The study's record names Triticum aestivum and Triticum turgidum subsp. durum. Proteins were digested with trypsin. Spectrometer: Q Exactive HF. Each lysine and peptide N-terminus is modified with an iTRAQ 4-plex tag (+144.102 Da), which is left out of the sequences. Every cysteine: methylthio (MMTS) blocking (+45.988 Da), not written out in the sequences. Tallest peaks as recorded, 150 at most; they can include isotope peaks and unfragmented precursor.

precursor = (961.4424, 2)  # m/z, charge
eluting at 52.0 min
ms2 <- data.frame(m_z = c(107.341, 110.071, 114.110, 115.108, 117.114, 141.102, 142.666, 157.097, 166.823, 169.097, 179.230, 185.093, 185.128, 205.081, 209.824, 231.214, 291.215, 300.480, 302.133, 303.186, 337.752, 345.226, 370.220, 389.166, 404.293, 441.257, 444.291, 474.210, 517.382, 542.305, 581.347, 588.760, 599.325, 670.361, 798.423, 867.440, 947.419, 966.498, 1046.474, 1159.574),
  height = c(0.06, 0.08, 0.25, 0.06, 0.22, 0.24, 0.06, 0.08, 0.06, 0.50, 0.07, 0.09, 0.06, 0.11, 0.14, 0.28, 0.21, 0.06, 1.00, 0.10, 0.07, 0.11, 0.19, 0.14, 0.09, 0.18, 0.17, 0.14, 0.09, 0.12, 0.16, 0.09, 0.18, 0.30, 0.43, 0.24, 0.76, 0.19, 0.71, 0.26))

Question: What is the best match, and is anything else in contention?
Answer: GPAATGAQCVLTSDASPAD (0.99)

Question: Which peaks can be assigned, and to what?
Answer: 114.110 tag reporter, 115.108 tag reporter, 117.114 tag reporter, 141.102 int PA-28, 157.097 int SP-28, 169.097 int PA, 185.093 int SP, 205.081 y2, 302.133 y3, 370.220 b3, 389.166 y4, 441.257 b4, 542.305 b5, 599.325 b6, 670.361 b7, 798.423 b8, 947.419 b9, 1046.474 b10, 1159.574 b11

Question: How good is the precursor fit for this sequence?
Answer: The error is +1.2 ppm, given a calculated m/z of 961.4412.

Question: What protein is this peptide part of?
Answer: Glucose-1-phosphate adenylyltransferase large subunit, chloroplastic/amyloplastic (AGP-L, P12299, Triticum aestivum), residues 54 to 72; the same sequence is also encoded elsewhere (other genes: 5).

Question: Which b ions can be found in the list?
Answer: b3, b4, b5, b6, b7, b8, b9, b10 and b11.

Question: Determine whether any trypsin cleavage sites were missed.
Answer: There are none.